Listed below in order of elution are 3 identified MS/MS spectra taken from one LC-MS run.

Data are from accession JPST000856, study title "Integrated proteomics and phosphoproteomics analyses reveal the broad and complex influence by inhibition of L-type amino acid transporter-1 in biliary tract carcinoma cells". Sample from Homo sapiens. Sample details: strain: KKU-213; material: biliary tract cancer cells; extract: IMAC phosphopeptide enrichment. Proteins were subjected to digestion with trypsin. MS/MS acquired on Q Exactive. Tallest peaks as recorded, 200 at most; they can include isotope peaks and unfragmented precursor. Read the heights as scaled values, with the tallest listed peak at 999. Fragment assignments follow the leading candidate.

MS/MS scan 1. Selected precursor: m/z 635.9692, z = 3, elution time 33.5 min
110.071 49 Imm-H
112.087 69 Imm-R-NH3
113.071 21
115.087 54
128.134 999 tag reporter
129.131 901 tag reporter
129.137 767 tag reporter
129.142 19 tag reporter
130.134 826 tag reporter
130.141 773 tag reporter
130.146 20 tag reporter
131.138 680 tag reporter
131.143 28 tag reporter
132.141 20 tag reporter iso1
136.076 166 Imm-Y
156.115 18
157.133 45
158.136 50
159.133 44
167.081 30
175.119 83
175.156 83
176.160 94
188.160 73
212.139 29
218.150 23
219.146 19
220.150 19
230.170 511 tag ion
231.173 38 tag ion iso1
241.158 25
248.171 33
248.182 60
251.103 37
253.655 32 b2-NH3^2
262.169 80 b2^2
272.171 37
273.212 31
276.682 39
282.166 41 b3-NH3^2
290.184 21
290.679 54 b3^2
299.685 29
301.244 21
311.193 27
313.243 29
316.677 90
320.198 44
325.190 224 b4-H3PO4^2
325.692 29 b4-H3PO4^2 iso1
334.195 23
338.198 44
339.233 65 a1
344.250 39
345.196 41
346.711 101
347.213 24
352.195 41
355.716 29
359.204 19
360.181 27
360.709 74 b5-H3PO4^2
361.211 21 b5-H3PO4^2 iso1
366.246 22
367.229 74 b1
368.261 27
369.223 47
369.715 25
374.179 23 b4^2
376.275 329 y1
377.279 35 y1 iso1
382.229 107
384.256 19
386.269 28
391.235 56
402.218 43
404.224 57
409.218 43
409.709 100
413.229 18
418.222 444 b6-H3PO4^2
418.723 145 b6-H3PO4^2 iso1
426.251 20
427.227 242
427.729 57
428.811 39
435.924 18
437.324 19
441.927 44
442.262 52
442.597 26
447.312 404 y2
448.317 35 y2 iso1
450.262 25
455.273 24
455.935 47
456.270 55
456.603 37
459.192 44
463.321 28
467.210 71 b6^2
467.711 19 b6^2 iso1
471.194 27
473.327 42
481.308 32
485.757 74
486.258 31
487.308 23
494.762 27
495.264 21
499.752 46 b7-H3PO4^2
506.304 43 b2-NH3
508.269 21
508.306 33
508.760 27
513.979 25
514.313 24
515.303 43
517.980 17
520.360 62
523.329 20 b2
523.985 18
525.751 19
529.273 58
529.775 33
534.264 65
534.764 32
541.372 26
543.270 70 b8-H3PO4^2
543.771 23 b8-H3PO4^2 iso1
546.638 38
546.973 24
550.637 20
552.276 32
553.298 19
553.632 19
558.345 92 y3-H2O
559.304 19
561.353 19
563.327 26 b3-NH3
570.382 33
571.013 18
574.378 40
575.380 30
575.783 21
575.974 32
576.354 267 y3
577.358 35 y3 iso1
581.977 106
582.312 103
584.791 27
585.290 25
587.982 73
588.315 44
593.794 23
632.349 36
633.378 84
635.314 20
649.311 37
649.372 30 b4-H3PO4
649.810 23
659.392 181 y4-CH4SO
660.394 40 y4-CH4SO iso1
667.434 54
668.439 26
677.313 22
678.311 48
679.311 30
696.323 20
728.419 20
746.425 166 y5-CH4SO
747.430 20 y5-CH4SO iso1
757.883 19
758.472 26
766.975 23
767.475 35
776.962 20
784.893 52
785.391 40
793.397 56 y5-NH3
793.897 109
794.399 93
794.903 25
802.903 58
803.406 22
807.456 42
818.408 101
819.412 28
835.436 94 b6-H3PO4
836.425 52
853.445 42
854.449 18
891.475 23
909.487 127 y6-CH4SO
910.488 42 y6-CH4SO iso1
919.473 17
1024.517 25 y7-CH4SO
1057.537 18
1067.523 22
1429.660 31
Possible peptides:
1) [+229.1629]-HRGS[+79.9663]ADYSM[+15.9949]EAK[+229.1629], 99%
PTMs: a TMT 6/10/11-plex tag on the N-terminus, phosphorylation on S4, oxidation on M9 and a TMT 6/10/11-plex tag on K12
Matched intensity: 62%
Cleavages seen: 8 of 11
Protein match: Transducin-like enhancer protein 3 (TLE3, Q04726)
Protein's organism: Homo sapiens
Observed mass: 1904.886 Da

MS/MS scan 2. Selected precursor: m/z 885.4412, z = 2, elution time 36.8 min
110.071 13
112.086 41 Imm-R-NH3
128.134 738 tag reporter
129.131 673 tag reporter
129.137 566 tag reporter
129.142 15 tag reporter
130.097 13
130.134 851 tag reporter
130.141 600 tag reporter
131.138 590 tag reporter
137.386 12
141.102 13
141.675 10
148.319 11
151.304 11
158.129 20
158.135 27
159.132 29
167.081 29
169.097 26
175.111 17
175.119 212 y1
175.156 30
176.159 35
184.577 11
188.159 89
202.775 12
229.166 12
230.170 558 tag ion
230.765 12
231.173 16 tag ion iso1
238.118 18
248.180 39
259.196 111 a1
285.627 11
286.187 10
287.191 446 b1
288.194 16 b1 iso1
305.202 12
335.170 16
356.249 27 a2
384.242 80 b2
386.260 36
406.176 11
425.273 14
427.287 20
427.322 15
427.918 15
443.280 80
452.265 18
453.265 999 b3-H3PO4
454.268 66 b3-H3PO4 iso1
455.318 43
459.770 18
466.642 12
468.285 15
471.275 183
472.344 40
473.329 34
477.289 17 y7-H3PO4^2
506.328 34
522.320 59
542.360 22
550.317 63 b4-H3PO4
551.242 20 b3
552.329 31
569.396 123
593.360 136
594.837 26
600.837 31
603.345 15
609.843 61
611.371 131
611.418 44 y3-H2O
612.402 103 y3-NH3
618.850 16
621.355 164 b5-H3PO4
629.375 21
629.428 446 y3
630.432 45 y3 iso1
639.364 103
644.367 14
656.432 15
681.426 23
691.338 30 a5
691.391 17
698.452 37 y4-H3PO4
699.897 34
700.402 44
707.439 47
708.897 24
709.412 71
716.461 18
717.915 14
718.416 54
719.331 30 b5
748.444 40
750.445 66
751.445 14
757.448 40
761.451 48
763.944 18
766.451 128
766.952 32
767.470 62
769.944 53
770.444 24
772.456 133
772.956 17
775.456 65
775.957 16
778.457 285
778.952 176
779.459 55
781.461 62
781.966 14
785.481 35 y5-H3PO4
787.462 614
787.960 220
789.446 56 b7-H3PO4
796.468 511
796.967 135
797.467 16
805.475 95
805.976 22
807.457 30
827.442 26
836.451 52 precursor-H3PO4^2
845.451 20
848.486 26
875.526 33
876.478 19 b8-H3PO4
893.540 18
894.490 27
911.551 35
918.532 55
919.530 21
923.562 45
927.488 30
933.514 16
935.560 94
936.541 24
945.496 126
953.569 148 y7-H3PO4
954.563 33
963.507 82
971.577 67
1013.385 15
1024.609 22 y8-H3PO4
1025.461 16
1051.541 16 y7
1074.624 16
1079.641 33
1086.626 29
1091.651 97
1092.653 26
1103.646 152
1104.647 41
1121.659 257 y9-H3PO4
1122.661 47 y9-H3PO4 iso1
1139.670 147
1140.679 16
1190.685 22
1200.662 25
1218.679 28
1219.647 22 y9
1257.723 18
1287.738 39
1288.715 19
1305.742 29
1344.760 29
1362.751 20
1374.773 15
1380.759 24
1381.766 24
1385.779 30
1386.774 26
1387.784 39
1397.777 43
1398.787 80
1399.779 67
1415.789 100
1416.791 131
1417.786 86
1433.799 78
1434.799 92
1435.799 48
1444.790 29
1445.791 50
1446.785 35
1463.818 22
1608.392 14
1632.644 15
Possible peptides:
1) [+229.1629]-GPS[+79.9663]PAPASS[+79.9663]PK[+229.1629]R, 95%
PTMs: a TMT 6/10/11-plex tag on the N-terminus, phosphorylation on S3, phosphorylation on S9 and a TMT 6/10/11-plex tag on K11
Matched intensity: 51%
Cleavages seen: 6 of 11
Protein match: Splicing factor, arginine/serine-rich 19 (SCAF1, Q9H7N4)
Protein's organism: Homo sapiens
Observed mass: 1768.868 Da

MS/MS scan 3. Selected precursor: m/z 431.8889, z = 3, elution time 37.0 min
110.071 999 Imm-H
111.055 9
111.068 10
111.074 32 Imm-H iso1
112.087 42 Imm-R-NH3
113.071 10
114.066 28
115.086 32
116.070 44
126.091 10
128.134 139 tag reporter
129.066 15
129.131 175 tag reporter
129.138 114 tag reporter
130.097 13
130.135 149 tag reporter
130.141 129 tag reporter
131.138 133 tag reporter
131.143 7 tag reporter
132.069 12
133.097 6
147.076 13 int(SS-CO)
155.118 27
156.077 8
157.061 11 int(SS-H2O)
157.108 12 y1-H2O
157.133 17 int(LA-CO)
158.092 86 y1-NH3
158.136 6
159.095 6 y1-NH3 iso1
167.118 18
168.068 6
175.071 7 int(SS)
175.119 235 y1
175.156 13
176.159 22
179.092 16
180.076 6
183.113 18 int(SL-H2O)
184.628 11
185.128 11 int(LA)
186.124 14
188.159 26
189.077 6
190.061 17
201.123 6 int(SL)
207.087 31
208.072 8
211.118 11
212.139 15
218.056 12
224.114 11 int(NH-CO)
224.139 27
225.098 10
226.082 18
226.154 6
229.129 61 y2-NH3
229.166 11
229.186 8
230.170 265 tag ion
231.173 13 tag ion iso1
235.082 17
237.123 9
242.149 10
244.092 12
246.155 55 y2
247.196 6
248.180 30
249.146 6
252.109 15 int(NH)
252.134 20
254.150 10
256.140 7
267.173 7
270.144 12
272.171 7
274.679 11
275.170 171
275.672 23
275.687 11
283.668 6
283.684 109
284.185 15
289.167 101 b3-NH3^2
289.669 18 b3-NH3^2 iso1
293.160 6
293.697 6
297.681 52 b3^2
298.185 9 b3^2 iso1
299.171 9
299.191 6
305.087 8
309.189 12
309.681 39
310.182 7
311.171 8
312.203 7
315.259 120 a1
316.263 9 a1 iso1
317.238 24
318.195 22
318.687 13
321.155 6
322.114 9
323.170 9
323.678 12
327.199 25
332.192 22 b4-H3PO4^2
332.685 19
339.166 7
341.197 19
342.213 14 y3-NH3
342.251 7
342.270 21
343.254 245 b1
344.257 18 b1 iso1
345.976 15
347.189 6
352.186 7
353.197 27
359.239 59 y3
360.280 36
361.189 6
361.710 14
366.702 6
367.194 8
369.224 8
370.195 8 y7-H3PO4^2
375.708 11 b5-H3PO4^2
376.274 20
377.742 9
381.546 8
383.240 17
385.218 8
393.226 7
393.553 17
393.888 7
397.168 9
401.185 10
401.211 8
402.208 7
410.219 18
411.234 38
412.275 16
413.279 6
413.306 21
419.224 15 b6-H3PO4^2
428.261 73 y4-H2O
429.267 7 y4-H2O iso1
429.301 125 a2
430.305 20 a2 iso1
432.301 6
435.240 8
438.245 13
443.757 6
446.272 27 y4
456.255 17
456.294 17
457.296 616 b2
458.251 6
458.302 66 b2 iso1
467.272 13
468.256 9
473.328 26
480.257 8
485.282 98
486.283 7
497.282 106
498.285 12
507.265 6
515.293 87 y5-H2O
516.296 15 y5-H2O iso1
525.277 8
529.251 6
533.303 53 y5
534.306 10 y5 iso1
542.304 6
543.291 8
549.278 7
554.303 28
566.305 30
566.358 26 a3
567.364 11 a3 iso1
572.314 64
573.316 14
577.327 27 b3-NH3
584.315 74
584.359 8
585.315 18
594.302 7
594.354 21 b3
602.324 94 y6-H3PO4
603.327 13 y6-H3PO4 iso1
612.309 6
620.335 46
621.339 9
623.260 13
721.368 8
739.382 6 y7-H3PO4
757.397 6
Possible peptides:
1) [+229.1629]-INHS[+79.9663]SSLAR, 85%
2) [+229.1629]-INHSS[+79.9663]SLAR, 15%
PTMs: a TMT 6/10/11-plex tag on the N-terminus and phosphorylation on S4
Matched intensity: 66%
Cleavages seen: 8 of 8
Protein match: Protein furry homolog-like (FRYL, O94915)
Protein's organism: Homo sapiens
Observed mass: 1292.645 Da